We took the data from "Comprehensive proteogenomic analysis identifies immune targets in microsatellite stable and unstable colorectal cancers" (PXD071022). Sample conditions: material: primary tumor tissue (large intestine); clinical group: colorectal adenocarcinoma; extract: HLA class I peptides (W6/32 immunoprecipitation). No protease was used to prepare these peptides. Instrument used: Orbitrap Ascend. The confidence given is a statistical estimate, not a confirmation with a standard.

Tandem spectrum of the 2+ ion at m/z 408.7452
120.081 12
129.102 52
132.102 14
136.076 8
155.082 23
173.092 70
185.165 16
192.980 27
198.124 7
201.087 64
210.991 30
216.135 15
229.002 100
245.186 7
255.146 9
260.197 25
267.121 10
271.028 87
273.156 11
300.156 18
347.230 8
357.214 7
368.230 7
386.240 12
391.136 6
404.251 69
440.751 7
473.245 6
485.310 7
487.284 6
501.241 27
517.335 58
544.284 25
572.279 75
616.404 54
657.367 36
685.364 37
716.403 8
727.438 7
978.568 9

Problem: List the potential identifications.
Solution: AEVIGSKL
Est. probability: 99%

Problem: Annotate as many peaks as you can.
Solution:
a2	173.092
y4	404.251
b2	201.087
y5	517.335
y6	616.404
y2	260.197
b3	300.156
y1	132.102
y4-H2O	386.240
internal-GSK	273.156
internal-GSK-H2O	255.146
y3	347.230
y7-H2O	727.438
internal-VIGS	357.214

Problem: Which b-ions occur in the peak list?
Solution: b2 and b3.

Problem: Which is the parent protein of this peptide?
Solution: Midasin (MDN1, Q9NU22), residues 594 to 601.

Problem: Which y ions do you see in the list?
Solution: y1, y2, y3, y4, y5 and y6.